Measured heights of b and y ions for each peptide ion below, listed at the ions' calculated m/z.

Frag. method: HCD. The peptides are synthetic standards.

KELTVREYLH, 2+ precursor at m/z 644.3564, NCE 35
156.077 100 y1
258.145 4 b2
269.161 9 y2
371.229 3 b3
432.224 1 y3
510.280 3 b8^2
515.788 5 y8^2
561.267 2 y4
566.822 2 b9^2
580.309 5 y9^2
717.368 5 y5
727.446 1 b6
816.436 5 y6
856.489 5 b7
917.484 17 y7
1019.552 11 b8
1030.568 26 y8
1132.636 25 b9
1159.611 20 y9

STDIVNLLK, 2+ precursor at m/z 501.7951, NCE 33
147.113 29 y1
189.087 41 b2
244.166 6 y4^2
260.197 20 y2
304.114 29 b3
350.242 1 y6^2
373.281 13 y3
417.198 4 b4
487.324 34 y4
586.392 67 y5
699.476 39 y6
743.393 1 b7
814.503 100 y7
856.477 1 b8
915.551 5 y8

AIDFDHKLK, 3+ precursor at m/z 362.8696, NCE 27
147.113 97 y1
185.128 37 b2
260.197 58 y2
263.179 36 y4^2
320.692 26 y5^2
388.292 63 y3
394.227 43 y6^2
451.740 49 y7^2
525.351 90 y4
640.378 100 y5
787.446 21 y6
902.473 35 y7

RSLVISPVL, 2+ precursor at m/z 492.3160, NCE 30
132.102 24 y1
231.170 4 y2
285.192 1 b5^2
328.223 25 y3
328.708 17 b6^2
357.224 2 b3
377.235 9 b7^2
415.255 9 y4
426.769 1 b8^2
456.293 16 b4
569.377 29 b5
656.409 100 b6
852.530 46 b8

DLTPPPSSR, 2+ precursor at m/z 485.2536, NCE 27
223.622 1 y4^2
229.118 25 b2
272.148 16 y5^2
320.674 100 y6^2
330.166 12 b3
371.198 14 y7^2
446.236 8 y4
543.289 26 y5
640.341 68 y6
741.389 11 y7

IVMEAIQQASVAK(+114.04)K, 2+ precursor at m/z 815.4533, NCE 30
147.113 13 y1
213.160 71 b2
344.200 17 b3
389.251 35 y2
460.288 55 y3
473.243 25 b4
544.280 62 b5
559.356 15 y4
579.336 6 y10^2
646.388 45 y5
657.364 27 b6
709.377 32 y12^2
717.425 53 y6
758.911 11 y13^2
785.423 9 b7
845.484 45 y7
913.481 7 b8
973.543 100 y8
984.518 7 b9
1086.627 68 y9
1157.664 54 y10
1286.706 28 y11
1417.747 38 y12

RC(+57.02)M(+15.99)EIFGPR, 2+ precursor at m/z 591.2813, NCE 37
175.119 71 y1
272.172 22 y2
297.112 5 b4^2
317.139 15 b2
329.193 37 y3
353.654 3 b5^2
464.174 5 b3
476.262 39 y4
589.346 100 y5
593.217 39 b4
706.301 25 b5
718.388 44 y6
853.370 20 b6
865.424 8 y7
910.391 27 b7
1007.444 5 b8
1025.454 10 y8

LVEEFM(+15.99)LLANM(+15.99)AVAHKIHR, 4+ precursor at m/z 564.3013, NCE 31
175.119 21 y1
213.160 24 b2
312.178 9 y2
342.202 2 b3
345.712 5 y5^2
381.230 2 y6^2
425.262 10 y3
430.764 3 y7^2
466.283 8 y8^2
471.245 9 b4
539.801 10 y9^2
546.297 7 y14^3
596.822 33 y10^2
618.313 14 b5
632.341 100 y11^2
688.883 54 y12^2
690.416 17 y5
745.425 40 y13^2
761.453 23 y6
765.349 23 b6
818.942 6 y14^2
860.521 8 y7
878.433 15 b7
892.477 3 y15^2
931.558 10 y8